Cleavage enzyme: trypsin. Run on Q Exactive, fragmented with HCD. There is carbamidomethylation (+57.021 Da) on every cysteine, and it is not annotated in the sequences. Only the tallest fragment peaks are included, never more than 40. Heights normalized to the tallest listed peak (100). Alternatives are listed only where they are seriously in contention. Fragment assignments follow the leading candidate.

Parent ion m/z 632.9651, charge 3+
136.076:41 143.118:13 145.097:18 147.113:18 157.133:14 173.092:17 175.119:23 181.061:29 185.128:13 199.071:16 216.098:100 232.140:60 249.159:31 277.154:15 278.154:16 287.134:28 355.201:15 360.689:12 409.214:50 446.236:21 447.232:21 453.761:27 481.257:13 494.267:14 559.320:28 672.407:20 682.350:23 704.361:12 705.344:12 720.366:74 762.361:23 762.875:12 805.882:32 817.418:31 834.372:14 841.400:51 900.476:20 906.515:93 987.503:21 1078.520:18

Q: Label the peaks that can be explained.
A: 175.119 y1, 232.140 y2, 446.236 y4, 559.320 y5, 672.407 y6, 906.515 y8, 453.761 y8²⁺, 682.350 y13²⁺, 762.361 y14²⁺, 805.882 y15²⁺, 841.400 y16²⁺, 216.098 b2, 287.134 b3, 199.071 b2-NH3

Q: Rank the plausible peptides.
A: SQASCGDDGLPHLIVDGR, 99%

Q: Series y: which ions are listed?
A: y1, y2, y4, y5, y6, y8, y13, y14, y15 and y16.